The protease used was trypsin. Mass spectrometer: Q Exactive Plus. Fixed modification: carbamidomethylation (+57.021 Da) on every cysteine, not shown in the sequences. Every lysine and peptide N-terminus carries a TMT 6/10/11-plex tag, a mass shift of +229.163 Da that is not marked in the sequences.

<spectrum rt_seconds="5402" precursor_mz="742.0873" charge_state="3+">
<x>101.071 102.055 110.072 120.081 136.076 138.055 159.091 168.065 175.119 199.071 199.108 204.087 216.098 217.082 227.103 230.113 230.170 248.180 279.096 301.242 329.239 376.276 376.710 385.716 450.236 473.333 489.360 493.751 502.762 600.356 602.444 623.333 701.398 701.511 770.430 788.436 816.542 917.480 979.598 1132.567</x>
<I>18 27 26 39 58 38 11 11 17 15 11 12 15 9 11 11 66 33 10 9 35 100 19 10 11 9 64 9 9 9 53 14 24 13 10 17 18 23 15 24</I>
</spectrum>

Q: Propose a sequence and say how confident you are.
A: VPSSTSESQLYDVLIK (prob. 99%)

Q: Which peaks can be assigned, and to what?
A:
* 101.07 = Q immonium
* 102.06 = E immonium
* 136.08 = Y immonium
* 199.07 = int(SE-H2O)
* 216.10 = int(SQ)
* 217.08 = int(SE)
* 230.17 = cleaved tag
* 279.10 = int(YD)
* 301.24 = a1
* 329.24 = b1
* 376.28 = y1
* 489.36 = y2
* 600.36 = b4
* 602.44 = y3
* 701.40 = b5
* 701.51 = y4
* 770.43 = b6-H2O
* 788.44 = b6
* 816.54 = y5
* 917.48 = b7
* 979.60 = y6
* 1132.57 = b9

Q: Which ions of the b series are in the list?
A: b1, b4, b5, b6, b7 and b9.

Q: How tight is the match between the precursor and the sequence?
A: Calculation gives m/z 742.0874, hence an error of -0.2 ppm.